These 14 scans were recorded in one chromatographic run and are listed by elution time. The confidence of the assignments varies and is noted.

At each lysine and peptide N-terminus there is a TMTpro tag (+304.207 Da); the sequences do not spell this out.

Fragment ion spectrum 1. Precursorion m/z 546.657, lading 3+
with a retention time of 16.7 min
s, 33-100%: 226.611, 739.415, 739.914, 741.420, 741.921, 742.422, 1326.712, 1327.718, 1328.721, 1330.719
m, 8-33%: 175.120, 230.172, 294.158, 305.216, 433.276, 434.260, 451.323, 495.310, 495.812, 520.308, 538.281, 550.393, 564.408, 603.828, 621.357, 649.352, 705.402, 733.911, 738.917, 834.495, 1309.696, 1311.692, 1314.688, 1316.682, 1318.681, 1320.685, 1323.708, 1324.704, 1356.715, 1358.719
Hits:
1. QSEPGREVK, fairly high
Elemental formula: C58[13C]14H122N16[15N]4O22
Theoretical neutral mass: 1636.9394 Da
Share of listed intensity explained: 15%
Protein: Threonine--tRNA ligase 2, cytoplasmic (Tars3, Q8BLY2)
Location: 107-115
Matched peaks: 305.22: cleaved tag | 433.28: b1 | 451.32: y1 | 495.31: y6(2+) | 495.81: y6(2+) M+1 | 520.31: b2 | 550.39: y2 | 621.36: a3 | 649.35: b3

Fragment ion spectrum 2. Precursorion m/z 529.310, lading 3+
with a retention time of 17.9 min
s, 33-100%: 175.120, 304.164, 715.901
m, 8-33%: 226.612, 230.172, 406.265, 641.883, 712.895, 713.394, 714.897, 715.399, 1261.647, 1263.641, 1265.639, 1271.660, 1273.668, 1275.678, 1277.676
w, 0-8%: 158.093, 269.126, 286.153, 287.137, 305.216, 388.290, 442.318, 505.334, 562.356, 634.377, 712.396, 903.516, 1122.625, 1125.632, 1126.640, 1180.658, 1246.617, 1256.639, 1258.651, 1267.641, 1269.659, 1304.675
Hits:
1. TVETKDER, high
Elemental formula: C55[13C]14H118N14[15N]4O23
Theoretical neutral mass: 1584.8968 Da
Share of listed intensity explained: 39%
Protein: Bridging integrator 2 (Bin2, D3Z6Q9)
Location: 35-42
Matched peaks: 158.09: y1-NH3 | 175.12: y1 | 286.15: y2-H2O | 287.14: y2-NH3 | 304.16: y2 | 305.22: cleaved tag | 406.27: b1 | 505.33: b2 | 634.38: b3 | 641.88: b6(2+) | 1180.66: y7

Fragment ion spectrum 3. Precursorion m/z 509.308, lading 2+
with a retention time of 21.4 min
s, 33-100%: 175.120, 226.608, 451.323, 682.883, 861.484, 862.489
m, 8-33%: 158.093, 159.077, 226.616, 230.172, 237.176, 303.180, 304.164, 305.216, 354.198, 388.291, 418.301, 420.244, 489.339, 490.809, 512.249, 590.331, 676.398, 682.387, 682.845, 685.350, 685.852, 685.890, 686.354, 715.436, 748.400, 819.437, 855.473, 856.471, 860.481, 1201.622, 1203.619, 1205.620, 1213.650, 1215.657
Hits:
1. LAEPGAR, medium
2. LAPEGAR, very low
The order of two neighbouring residues is in doubt.
Matched peaks (top candidate): 158.09: y1-NH3 | 175.12: y1 | 303.18: y3 | 305.22: cleaved tag | 418.30: b1 | 489.34: b2 | 512.25: y5-NH3 | 715.44: b4

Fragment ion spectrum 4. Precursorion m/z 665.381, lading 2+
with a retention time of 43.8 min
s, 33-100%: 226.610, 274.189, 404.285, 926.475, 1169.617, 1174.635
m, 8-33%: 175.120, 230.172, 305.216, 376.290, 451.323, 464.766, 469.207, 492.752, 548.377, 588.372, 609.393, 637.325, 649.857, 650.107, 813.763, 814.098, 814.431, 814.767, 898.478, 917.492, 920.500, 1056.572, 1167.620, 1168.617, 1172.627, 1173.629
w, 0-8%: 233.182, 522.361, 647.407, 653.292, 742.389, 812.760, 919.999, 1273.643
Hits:
1. VPSPQGADVR, fairly high
Elemental formula: C51[13C]7H97N15[15N]2O18
Theoretical neutral mass: 1328.7373 Da
Share of listed intensity explained: 46%
Protein: Serine/threonine-protein kinase ULK1 (Ulk1, O70405)
Location: 519-528
Matched peaks: 175.12: y1 | 274.19: y2 | 305.22: cleaved tag | 376.29: a1 | 404.29: b1 | 469.21: PQGAD internal | 588.37: b3 | 742.39: y7 | 926.48: y9 | 1056.57: b8

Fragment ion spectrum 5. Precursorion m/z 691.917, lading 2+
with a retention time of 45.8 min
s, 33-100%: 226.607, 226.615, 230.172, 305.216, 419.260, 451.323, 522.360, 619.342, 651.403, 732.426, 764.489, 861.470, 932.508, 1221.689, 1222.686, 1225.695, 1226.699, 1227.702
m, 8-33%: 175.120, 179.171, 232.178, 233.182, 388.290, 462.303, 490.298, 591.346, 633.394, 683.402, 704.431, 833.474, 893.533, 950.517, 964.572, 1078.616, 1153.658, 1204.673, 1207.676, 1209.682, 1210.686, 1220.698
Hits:
1. NAELEAK, high
Elemental formula: C48[13C]14H105N11[15N]4O19
Theoretical neutral mass: 1381.8062 Da
Share of listed intensity explained: 51%
Protein: Pleckstrin homology domain-containing family D member 1 (Plekhd1, B2RPU2)
Location: 409-415
Matched peaks: 305.22: cleaved tag | 419.26: b1 | 451.32: y1 | 462.30: a2 | 490.30: b2 | 522.36: y2 | 591.35: a3 | 619.34: b3 | 633.39: y3-H2O | 651.40: y3 | 683.40: precursor-NH3(2+) | 704.43: a4 | 732.43: b4 | 764.49: y4 | 833.47: a5 | 861.47: b5 | 893.53: y5 | 932.51: b6 | 964.57: y6

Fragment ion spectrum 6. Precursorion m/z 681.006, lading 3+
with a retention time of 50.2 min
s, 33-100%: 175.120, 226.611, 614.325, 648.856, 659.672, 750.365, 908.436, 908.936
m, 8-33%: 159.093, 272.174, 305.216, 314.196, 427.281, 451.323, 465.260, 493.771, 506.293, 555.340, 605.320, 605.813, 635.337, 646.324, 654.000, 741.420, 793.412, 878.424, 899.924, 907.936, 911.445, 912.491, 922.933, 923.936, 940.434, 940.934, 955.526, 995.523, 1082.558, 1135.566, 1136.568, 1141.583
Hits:
1. SNEDQSM[Oxidation]GNWQIRR, fairly high
Elemental formula: C77[13C]7H134N26[15N]2O29S
Theoretical neutral mass: 2039.9768 Da
Share of listed intensity explained: 47%
Protein: Prelamin-A/C (Lmna, P48678)
Location: 458-471
Matched peaks: 159.09: imm W | 175.12: y1 | 305.22: cleaved tag | 314.20: y2-NH3 | 427.28: y3-NH3 | 465.26: y7(2+) | 506.29: b2 | 555.34: y4-NH3 | 614.33: y10-CH4SO(2+) | 635.34: b3 | 646.32: y10(2+) | 659.67: precursor-CH4SO(3+) | 741.42: y5-NH3 | 750.37: b4 | 878.42: b5 | 912.49: y7-NH3

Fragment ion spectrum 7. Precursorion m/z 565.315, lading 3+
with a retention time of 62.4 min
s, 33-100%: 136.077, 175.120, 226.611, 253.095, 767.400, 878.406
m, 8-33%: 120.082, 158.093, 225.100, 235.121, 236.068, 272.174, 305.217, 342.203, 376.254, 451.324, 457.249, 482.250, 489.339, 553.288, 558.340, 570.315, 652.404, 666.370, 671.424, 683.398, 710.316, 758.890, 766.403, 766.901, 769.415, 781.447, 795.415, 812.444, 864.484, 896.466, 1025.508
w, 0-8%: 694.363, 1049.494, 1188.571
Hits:
1. AIYESPDYK, fairly high
Elemental formula: C66[13C]14H122N12[15N]4O23
Theoretical neutral mass: 1692.9220 Da
Share of listed intensity explained: 22%
Protein: Membrane associated guanylate kinase, WW and PDZ domain containing 2 (Magi2, A0A140LHL1)
Location: 360-368
Matched peaks: 136.08: imm Y | 305.22: cleaved tag | 376.25: b1 | 451.32: y1 | 457.25: y5(2+) | 489.34: b2 | 652.40: b3 | 781.45: b4

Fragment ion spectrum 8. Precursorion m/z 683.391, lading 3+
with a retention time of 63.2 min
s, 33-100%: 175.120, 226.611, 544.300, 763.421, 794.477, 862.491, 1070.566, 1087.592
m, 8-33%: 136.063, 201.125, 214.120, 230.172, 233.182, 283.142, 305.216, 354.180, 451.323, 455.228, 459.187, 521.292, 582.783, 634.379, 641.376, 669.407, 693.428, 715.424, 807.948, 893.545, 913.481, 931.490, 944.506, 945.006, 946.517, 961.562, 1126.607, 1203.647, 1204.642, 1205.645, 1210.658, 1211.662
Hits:
1. ESLEVVPSTSPTSVRR, fairly high
Elemental formula: C81[13C]7H151N23[15N]2O30
Theoretical neutral mass: 2047.1234 Da
Share of listed intensity explained: 41%
Protein: Ankyrin repeat domain-containing protein 34C (Ankrd34c, Q8BLB8)
Location: 420-435
Matched peaks: 175.12: y1 | 305.22: cleaved tag | 521.29: b2 | 544.30: y10(2+) | 634.38: b3 | 715.42: y6 | 763.42: b4 | 807.95: y15(2+) | 862.49: b5 | 961.56: b6 | 1070.57: y10-NH3 | 1087.59: y10

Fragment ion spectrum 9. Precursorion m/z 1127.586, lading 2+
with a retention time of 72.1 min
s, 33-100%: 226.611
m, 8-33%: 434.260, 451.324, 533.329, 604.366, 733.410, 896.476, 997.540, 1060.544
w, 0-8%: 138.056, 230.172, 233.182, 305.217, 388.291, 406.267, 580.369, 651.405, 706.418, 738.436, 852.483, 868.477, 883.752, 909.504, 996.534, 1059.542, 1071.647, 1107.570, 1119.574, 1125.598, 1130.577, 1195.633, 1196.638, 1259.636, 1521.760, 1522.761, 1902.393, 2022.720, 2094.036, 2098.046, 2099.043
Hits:
1. EVAEYYAQSGNSAEK, high
Elemental formula: C86[13C]14H154N20[15N]4O34
Theoretical neutral mass: 2253.1410 Da
Share of listed intensity explained: 51%
Protein: Acyl-CoA dehydrogenase family member 11 (Acad11, Q80XL6)
Location: 399-413
Matched peaks: 305.22: cleaved tag | 406.27: a1 | 434.26: b1 | 451.32: y1 | 533.33: b2 | 580.37: y2 | 604.37: b3 | 651.41: y3 | 733.41: b4 | 738.44: y4 | 852.48: y5 | 868.48: a5 | 896.48: b5 | 909.50: y6 | 996.53: y7 | 997.54: y7 M+1 | 1059.54: b6 | 1107.57: y8-NH3 | 1130.58: b7 | 1195.63: y9 | 1196.64: y9 M+1 | 1521.76: y11 | 1522.76: y11 M+1

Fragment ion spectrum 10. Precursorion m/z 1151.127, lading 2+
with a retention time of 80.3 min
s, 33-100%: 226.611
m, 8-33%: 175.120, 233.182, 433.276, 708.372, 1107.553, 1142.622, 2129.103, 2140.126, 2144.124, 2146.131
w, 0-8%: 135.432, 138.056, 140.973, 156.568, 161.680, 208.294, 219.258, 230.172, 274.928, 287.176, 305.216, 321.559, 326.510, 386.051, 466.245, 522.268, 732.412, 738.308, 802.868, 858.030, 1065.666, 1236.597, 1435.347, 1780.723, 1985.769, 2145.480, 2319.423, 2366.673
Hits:
1. QAKEEAQAEIEQYR, fairly high
Elemental formula: C87[13C]14H163N23[15N]4O33
Theoretical neutral mass: 2300.2258 Da
Share of listed intensity explained: 20%
Protein: V-type proton ATPase subunit G 1 (Atp6v1g1, Q9CR51)
Location: 35-48
Matched peaks: 175.12: y1 | 305.22: cleaved tag | 433.28: b1 | 466.25: y3 | 708.37: y5 | 1065.67: b4 | 1107.55: y9 | 1142.62: precursor-NH3(2+) | 1236.60: y10

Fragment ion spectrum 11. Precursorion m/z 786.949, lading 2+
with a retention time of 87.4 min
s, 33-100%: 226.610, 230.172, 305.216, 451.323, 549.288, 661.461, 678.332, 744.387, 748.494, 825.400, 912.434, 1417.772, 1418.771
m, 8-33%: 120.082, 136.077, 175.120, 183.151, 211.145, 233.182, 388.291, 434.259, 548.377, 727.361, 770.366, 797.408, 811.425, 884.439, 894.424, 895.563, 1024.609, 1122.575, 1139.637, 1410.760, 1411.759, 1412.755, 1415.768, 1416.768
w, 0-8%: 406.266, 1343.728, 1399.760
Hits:
1. EDEFSPLK, high
Elemental formula: C59[13C]14H115N11[15N]4O22
Theoretical neutral mass: 1571.8692 Da
Share of listed intensity explained: 52%
Protein: UDP-N-acetylhexosamine pyrophosphorylase (Uap1, Q91YN5)
Location: 400-407
Matched peaks: 120.08: imm F | 183.15: PL-CO internal | 211.15: PL internal | 305.22: cleaved tag | 406.27: a1 | 434.26: b1 | 451.32: y1 | 549.29: b2 | 661.46: y3 | 678.33: b3 | 748.49: y4 | 797.41: a4 | 825.40: b4 | 884.44: a5 | 894.42: b5-H2O | 895.56: y5 | 912.43: b5 | 1024.61: y6 | 1122.58: b7 | 1139.64: y7

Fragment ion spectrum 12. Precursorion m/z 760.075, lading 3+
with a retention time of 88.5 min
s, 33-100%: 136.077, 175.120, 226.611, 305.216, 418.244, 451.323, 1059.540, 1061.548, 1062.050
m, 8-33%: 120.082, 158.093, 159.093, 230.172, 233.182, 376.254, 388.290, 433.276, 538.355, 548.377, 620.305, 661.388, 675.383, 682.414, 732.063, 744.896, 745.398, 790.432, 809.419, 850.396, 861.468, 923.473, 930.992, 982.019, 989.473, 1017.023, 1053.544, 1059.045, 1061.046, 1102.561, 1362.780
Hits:
1. QLDEANALLRTESDTAAR, high
Elemental formula: C88[13C]7H161N27[15N]2O35
Theoretical neutral mass: 2277.1885 Da
Share of listed intensity explained: 40%
Protein: Rho-associated protein kinase 2 (Rock2, P70336)
Location: 563-580
Matched peaks: 158.09: y1-NH3 | 175.12: y1 | 305.22: cleaved tag | 418.24: y4 | 433.28: b1 | 620.31: y6 | 661.39: b3 | 744.90: y14(2+) | 745.40: y14(2+) M+1 | 790.43: b4 | 809.42: y15(2+) | 850.40: y8 | 861.47: b5 | 923.47: y17(2+) | 930.99: b14(2+) | 989.47: y9-NH3 | 1102.56: y10-NH3

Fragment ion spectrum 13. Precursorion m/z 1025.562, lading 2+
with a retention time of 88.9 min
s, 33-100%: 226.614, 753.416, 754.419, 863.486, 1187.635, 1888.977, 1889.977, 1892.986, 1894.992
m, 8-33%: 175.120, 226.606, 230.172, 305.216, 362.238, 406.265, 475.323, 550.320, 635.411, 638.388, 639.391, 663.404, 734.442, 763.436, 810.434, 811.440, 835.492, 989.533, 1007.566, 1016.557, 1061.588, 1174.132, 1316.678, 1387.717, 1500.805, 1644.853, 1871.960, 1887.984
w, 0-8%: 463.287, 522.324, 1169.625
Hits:
1. TGSIAEPTPESSILSTR, high
Elemental formula: C81[13C]7H149N21[15N]2O32
Theoretical neutral mass: 2049.0915 Da
Share of listed intensity explained: 48%
Protein: Calmin (Clmn, Q8C5W0)
Location: 395-411
Matched peaks: 175.12: y1 | 305.22: cleaved tag | 406.27: b1 | 463.29: b2 | 522.32: a3 | 550.32: b3 | 635.41: a4 | 663.40: b4 | 734.44: b5 | 763.44: y7 | 835.49: a6 | 863.49: b6 | 989.53: y9 | 1016.56: precursor-H2O(2+) | 1061.59: b8 | 1169.63: y11-H2O | 1187.64: y11 | 1316.68: y12 | 1387.72: y13 | 1500.81: y14 | 1644.85: y16

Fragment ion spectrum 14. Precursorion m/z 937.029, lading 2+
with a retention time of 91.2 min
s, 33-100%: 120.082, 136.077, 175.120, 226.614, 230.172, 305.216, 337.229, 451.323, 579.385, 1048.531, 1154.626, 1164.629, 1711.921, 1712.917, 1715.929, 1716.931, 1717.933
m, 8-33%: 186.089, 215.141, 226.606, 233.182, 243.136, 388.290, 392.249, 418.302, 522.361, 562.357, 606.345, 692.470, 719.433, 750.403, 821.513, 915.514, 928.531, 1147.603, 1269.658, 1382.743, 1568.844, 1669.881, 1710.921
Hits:
1. AETLPEIEAQLAQR, fairly high
Elemental formula: C75[13C]7H138N20[15N]2O27
Theoretical neutral mass: 1872.0277 Da
Share of listed intensity explained: 16%
Protein: Liprin-alpha-3 (Ppfia3, P60469)
Location: 368-381
Matched peaks: 175.12: y1 | 305.22: cleaved tag | 606.35: b3 | 719.43: b4 | 928.53: y8 | 1154.63: y10

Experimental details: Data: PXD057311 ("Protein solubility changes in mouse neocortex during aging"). The sample was taken from Mus musculus. Sample details: run type: fraction series; material: neocortex; fraction: basic pH fraction 54. Protein digestion was performed with trypsin. Spectra were recorded on Orbitrap Exploris 480 using HCD fragmentation.